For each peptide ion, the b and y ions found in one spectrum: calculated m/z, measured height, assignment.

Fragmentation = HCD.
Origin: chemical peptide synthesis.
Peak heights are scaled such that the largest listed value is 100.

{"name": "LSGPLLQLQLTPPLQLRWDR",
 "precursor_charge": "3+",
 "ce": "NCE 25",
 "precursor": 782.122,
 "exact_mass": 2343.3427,
 "Mz": [175.119, 201.123, 258.145, 316.667, 355.198, 373.209, 437.238, 468.282, 542.307, 581.366, 590.833, 641.357, 697.899, 709.424, 761.928, 818.470, 822.508, 882.499, 939.041, 950.567, 995.583, 1044.110, 1063.651, 1072.621, 1085.623, 1116.137, 1164.699],
 "rel_int": [7, 10, 1, 1, 7, 1, 1, 18, 2, 19, 59, 32, 31, 12, 54, 70, 7, 100, 37, 5, 6, 10, 3, 21, 2, 18, 5],
 "assignment": ["y1", "b2", "b3", "y4^2", "b4", "y5^2", "y6^2", "b5", "y8^2", "b6", "y9^2", "y10^2", "y11^2", "b7", "y12^2", "y13^2", "b8", "y14^2", "y15^2", "b9", "y16^2", "y17^2", "b10", "y18^2", "b19^2", "y19^2", "b11"]}

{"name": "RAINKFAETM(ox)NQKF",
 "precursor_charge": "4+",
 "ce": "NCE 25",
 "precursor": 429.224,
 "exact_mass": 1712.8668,
 "Mz": [166.086, 228.140, 228.146, 294.181, 341.230, 342.163, 365.722, 393.538, 401.240, 422.240, 455.272, 465.761, 516.285, 536.283, 583.367, 589.803, 646.824, 683.318],
 "rel_int": [100, 15, 15, 37, 34, 5, 16, 12, 29, 17, 31, 49, 56, 73, 19, 16, 15, 11],
 "assignment": ["y1", "b4^2", "b2", "y2", "b3", "y5^2", "b6^2", "b10^3", "b7^2", "y3", "b4", "b8^2", "b9^2", "y4", "b5", "b10^2", "b11^2", "y5"]}

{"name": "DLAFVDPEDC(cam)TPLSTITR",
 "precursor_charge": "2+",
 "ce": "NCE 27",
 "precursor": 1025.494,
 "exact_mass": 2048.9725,
 "Mz": [175.119, 229.118, 276.167, 300.155, 389.251, 447.224, 490.298, 546.292, 577.330, 661.319, 690.414, 695.338, 752.851, 787.467, 802.385, 875.919, 887.415, 888.515, 911.438, 1002.441, 1048.546, 1162.472, 1163.573, 1263.520, 1292.615, 1389.668, 1473.657, 1504.695, 1603.763, 1750.832, 1821.869],
 "rel_int": [4, 26, 7, 85, 6, 56, 7, 22, 9, 10, 1, 38, 13, 31, 3, 8, 1, 7, 3, 1, 14, 1, 12, 2, 4, 100, 1, 57, 18, 3, 1],
 "assignment": ["y1", "b2", "y2", "b3", "y3", "b4", "y4", "b5", "y5", "b6", "y6", "y12^2", "y13^2", "y7", "y14^2", "y15^2", "b8", "y8", "y16^2", "b9", "y9", "b10", "y10", "b11", "y11", "y12", "b13", "y13", "y14", "y15", "y16"]}

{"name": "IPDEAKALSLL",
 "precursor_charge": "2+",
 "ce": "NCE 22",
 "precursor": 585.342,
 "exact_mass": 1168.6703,
 "Mz": [132.102, 211.144, 245.186, 326.171, 332.218, 455.214, 463.253, 480.274, 519.795, 526.251, 528.800, 644.434, 654.346, 715.471, 725.383, 838.467, 844.514, 925.499, 959.541, 1038.583, 1056.594],
 "rel_int": [4, 5, 5, 2, 4, 2, 7, 1, 24, 2, 100, 1, 1, 3, 2, 6, 3, 7, 16, 5, 10],
 "assignment": ["y1", "b2", "y2", "b3", "y3", "b4", "b9^2", "y9^2", "b10^2", "b5", "y10^2", "y6", "b6", "y7", "b7", "b8", "y8", "b9", "y9", "b10", "y10"]}

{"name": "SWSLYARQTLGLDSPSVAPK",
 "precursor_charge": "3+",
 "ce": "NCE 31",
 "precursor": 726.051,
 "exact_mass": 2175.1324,
 "Mz": [147.113, 244.166, 274.119, 315.203, 361.151, 542.306, 547.275, 598.356, 632.328, 685.388, 770.428, 800.415, 851.960, 864.436, 908.502, 913.499, 952.018, 970.520, 1083.604, 1093.542, 1206.627, 1263.648],
 "rel_int": [22, 63, 70, 28, 18, 4, 4, 22, 19, 30, 25, 32, 48, 7, 25, 10, 100, 44, 7, 11, 5, 13],
 "assignment": ["y1", "y2", "b2", "y3", "b3", "y11^2", "b9^2", "y6", "b11^2", "y7", "y15^2", "y8", "y16^2", "b7", "y17^2", "y9", "y18^2", "y10", "y11", "b9", "b10", "b11"]}

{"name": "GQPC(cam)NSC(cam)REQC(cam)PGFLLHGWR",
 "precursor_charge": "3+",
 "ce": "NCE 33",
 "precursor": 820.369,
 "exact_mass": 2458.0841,
 "Mz": [175.119, 186.087, 278.143, 361.198, 418.220, 541.798, 555.279, 668.363, 781.447, 908.430, 951.946, 985.537, 1008.968, 1082.589, 1088.983, 1137.509],
 "rel_int": [14, 24, 8, 3, 16, 12, 15, 14, 12, 4, 14, 9, 27, 35, 18, 100],
 "assignment": ["y1", "b2", "y4^2", "y2", "y3", "y9^2", "y4", "y5", "y6", "y14^2", "y15^2", "y8", "y16^2", "y9", "y17^2", "y18^2"]}